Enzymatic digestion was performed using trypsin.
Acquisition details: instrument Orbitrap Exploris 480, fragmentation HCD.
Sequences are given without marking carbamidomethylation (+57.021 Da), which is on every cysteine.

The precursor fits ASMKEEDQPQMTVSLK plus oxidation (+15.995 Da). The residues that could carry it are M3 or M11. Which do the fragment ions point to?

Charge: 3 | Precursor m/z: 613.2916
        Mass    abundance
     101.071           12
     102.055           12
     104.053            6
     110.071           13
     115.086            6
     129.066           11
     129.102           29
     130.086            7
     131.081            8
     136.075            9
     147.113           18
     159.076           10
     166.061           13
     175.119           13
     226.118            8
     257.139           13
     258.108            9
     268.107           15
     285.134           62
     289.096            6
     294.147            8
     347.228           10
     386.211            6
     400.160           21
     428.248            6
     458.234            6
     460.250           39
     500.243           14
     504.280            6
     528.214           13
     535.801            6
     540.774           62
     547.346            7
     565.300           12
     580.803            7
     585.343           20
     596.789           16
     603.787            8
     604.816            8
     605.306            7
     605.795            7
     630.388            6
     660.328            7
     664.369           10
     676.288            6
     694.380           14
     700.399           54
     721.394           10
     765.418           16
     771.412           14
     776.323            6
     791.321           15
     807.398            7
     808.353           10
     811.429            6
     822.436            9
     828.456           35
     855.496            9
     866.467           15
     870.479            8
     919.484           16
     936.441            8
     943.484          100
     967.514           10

The peptide is ASMKEEDQPQM[Oxidation]TVSLK, with the modification on M11. ion(s): y8++ at 460.250, b7+ at 791.321 and y8+ at 919.484 | fits: M11 | does not fit: M3.

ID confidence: confident, 99%
Ions assigned: 147.113 y1+; 347.228 y3+; 547.346 y5+; 694.380 y6+; 822.436 y7+; 919.484 y8+; 460.250 y8++; 159.076 b2+; 676.288 b6+; 791.321 b7+; 129.102 y1-H2O+; 130.086 y1-NH3+; 855.496 y8-CH4SO+; 428.248 y8-CH4SO++; 131.081 a2+; 101.071 Q immonium; 102.055 E immonium; 104.053 M immonium
Another precursor seems to contribute: AGETTTVTAVM[Oxidation]K/2 at m/z 612.81, with 129.066 b2+; 258.108 b3+; 294.147 y2+; 565.300 y5+; 664.369 y6+; 765.418 y7+; 866.467 y8+; 967.514 y9+